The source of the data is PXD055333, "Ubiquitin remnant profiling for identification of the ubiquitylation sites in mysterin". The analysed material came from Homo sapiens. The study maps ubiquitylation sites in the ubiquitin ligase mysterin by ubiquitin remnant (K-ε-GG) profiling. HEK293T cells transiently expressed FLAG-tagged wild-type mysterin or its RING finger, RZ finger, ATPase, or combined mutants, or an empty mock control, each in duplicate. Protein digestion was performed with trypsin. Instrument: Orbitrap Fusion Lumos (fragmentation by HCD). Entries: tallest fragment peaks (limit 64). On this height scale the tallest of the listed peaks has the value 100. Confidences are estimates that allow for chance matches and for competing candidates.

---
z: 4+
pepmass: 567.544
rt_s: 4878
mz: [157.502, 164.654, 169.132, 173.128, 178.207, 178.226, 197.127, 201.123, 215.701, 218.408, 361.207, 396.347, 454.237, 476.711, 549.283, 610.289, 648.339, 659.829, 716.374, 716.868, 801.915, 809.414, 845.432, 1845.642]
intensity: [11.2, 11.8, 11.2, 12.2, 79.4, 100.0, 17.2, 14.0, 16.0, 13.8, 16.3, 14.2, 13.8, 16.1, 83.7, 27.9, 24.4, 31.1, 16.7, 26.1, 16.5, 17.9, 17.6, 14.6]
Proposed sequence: VPAPSIEDIC[Carbamidomethyl]HVLSTVC[Carbamidomethyl]K[GG]K, medium, 80%; VPAPSIEDIC[Carbamidomethyl]HVLSTVC[Carbamidomethyl]KK[GG], very low, 10%
Annotation, taking the likeliest candidate:
y3	549.283
y4	648.339
b2	197.127
b8	809.414
b11^2	610.289
b12^2	659.829
b13^2	716.374
a2	169.132